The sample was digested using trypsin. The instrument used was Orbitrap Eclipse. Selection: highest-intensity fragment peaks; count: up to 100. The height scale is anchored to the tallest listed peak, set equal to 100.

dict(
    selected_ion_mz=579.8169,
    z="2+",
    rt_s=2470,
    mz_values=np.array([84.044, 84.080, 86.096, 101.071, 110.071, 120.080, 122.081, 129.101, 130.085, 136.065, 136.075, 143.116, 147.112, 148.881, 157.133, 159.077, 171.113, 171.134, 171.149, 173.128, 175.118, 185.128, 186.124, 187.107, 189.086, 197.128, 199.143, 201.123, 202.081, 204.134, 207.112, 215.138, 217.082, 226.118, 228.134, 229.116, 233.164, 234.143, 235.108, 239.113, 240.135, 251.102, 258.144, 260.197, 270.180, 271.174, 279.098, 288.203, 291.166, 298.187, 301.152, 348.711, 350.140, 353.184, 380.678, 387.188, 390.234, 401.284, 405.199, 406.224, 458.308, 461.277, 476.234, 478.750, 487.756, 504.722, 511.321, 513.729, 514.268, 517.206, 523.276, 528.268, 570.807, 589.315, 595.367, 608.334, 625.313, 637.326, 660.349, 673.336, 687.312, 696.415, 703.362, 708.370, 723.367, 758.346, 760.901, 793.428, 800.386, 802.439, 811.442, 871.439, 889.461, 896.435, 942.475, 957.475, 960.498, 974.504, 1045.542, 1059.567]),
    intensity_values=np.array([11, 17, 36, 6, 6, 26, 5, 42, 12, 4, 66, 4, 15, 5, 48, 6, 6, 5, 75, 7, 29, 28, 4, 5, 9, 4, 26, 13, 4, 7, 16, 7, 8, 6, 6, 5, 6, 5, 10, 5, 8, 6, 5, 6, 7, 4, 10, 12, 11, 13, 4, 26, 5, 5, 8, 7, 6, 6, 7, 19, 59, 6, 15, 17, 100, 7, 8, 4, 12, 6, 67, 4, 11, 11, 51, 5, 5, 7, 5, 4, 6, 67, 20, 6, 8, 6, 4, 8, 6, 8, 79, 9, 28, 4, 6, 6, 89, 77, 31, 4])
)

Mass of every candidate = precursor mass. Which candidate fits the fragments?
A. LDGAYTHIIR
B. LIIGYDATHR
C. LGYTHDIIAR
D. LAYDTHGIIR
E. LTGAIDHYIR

Choice D (LAYDTHGIIR). The matched b and y ions number 8 for A, 3 for B, 6 for C, 16 for D and 8 for E.

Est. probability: 0.99
Identified fragments:
175.118 → y1 +R
288.203 → y2 +I
401.284 → y3 +I
458.308 → y4 +G
595.367 → y5 +H
298.187 → y5²⁺
696.415 → y6 +T
348.711 → y6²⁺
811.442 → y7 +D
406.224 → y7²⁺
974.504 → y8 +Y
487.756 → y8²⁺
1045.542 → y9 +A
523.276 → y9²⁺
185.128 → b2 +LA
758.346 → b7
271.174 → y2-NH3
793.428 → y7-H2O
957.475 → y8-NH3
478.750 → y8-H2O²⁺
514.268 → y9-H2O²⁺
157.133 → a2
570.807 → p-H2O²⁺
143.116 → internal GI-CO
171.113 → internal GI
189.086 → internal DT-CO
207.112 → internal AY-CO
217.082 → internal DT
235.108 → internal AY
239.113 → internal TH
251.102 → internal YD-CO
279.098 → internal YD
517.206 → internal YDTH
86.096 → imm(L/I)
110.071 → imm(H)
136.075 → imm(Y)